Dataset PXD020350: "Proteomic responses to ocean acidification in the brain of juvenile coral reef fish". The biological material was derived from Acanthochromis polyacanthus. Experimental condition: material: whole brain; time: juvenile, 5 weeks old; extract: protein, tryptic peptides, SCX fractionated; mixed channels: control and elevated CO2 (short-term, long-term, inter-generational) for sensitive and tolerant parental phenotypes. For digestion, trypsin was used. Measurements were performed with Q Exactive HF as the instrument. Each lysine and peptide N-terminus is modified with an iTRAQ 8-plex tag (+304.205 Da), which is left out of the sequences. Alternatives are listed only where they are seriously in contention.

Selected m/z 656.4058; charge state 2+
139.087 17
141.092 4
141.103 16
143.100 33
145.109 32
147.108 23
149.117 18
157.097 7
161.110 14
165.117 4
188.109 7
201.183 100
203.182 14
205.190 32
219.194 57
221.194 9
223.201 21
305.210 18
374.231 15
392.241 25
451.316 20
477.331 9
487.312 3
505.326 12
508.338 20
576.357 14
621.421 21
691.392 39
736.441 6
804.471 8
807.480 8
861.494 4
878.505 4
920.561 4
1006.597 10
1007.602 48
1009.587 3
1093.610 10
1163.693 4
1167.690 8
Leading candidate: SLADIGK
ID confidence: 65%
Other contenders: SIADIGK, probability 35%
Annotation (top candidate): y1 at 451.32 | y2 at 508.34 | y3 at 621.42 | y4 at 736.44 | y5 at 807.48 | y6 at 920.56 | b1 at 392.24 | b2 at 505.33 | b3 at 576.36 | b4 at 691.39 | b5 at 804.47 | b6 at 861.49 | b2-H2O at 487.31 | a2 at 477.33 | cleaved tag at 305.21